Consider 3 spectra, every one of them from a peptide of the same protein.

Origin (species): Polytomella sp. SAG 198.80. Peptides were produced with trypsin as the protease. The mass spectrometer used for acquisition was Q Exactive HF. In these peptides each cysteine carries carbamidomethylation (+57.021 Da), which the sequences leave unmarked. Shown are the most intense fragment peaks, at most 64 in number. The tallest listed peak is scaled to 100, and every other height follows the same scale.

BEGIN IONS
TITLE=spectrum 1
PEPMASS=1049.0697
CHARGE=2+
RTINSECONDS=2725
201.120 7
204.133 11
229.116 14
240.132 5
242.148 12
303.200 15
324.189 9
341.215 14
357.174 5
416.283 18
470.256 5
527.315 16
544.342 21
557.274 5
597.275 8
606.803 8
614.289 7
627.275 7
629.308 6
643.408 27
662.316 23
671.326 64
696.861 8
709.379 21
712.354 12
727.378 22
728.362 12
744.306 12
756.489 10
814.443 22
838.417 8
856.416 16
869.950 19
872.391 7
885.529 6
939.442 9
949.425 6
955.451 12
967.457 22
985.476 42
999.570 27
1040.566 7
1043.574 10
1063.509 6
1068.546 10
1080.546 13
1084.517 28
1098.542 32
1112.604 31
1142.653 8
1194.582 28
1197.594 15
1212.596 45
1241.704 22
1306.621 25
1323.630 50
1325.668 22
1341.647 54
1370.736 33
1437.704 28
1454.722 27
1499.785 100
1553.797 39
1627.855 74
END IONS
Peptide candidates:
1. EVLQKEEELNEIVQLVGK: 0.99
Peak assignments: 201.120 is a2; 204.133 is y2; 229.116 is b2; 242.148 is int(LQ); 303.200 is y3; 324.189 is b3-H2O; 341.215 is int(VLQ); 357.174 is int(ELN); 416.283 is y4; 470.256 is b4; 527.315 is y5-NH3; 544.342 is y5; 606.803 is b10++; 643.408 is y6; 662.316 is b11-H2O++; 671.326 is b11++; 709.379 is b6-H2O; 756.489 is y7; 814.443 is y14++; 838.417 is b7-H2O; 869.950 is y15-NH3++; 885.529 is y8; 967.457 is b8-H2O; 985.476 is b8; 999.570 is y9; 1040.566 is p-NH3++; 1080.546 is b9-H2O; 1194.582 is b10-H2O; 1212.596 is b10; 1241.704 is y11; 1323.630 is b11-H2O; 1341.647 is b11; 1370.736 is y12; 1437.704 is b12-NH3; 1454.722 is b12; 1499.785 is y13; 1553.797 is b13; 1627.855 is y14

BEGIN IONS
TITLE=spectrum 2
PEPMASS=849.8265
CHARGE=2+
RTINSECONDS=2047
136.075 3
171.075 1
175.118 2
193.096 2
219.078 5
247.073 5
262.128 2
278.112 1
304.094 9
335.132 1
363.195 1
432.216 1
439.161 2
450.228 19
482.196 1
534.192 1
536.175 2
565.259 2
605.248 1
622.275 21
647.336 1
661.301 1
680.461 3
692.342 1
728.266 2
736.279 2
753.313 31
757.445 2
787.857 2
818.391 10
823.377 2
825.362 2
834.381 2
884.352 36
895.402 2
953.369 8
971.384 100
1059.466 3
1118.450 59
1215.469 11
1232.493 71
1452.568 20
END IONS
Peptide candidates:
1. DMGYNFSMMGDSTSR: 0.99
Peak assignments: 136.075 is Imm-Y; 175.118 is y1; 219.078 is a2; 247.073 is b2; 278.112 is int(YN); 304.094 is b3; 335.132 is int(GYN); 363.195 is y3; 432.216 is y4-H2O; 450.228 is y4; 565.259 is y5; 605.248 is y6-NH3; 622.275 is y6; 728.266 is b6; 753.313 is y7; 884.352 is y8; 953.369 is y9-H2O; 971.384 is y9; 1118.450 is y10; 1215.469 is y11-NH3; 1232.493 is y11; 1452.568 is y13

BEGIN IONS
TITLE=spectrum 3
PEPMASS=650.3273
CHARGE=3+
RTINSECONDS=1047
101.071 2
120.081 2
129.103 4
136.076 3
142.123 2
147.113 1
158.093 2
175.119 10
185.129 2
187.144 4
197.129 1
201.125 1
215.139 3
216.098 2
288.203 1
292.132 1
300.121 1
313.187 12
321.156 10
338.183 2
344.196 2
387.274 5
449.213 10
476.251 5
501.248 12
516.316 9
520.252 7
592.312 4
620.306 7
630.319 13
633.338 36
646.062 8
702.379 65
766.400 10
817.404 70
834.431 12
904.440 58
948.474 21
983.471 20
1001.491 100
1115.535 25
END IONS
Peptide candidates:
1. LTSQKFENPSDGEEVLR: 0.99
Peak assignments: 101.071 is Imm-Q; 120.081 is Imm-F; 158.093 is y1-NH3; 175.119 is y1; 187.144 is a2; 197.129 is b2-H2O; 215.139 is b2; 216.098 is int(SQ); 288.203 is y2; 300.121 is int(PSD); 344.196 is b6-H2O++; 387.274 is y3; 501.248 is y9++; 516.316 is y4; 702.379 is y6; 817.404 is y7; 834.431 is b7; 904.440 is y8; 948.474 is b8; 983.471 is y9-H2O; 1001.491 is y9; 1115.535 is y10

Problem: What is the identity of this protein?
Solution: H(+)-transporting two-sector ATPase (PPAR00522_LOCUS7494, A0A6U0VAK8, Polytomella parva).

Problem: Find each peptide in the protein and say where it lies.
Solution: DMGYNFSMMGDSTSR (330-344), EVLQKEEELNEIVQLVGK (472-489), LTSQKFENPSDGEEVLR (575-591).

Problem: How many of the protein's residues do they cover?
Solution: In residues: 50 of 608, or 8%.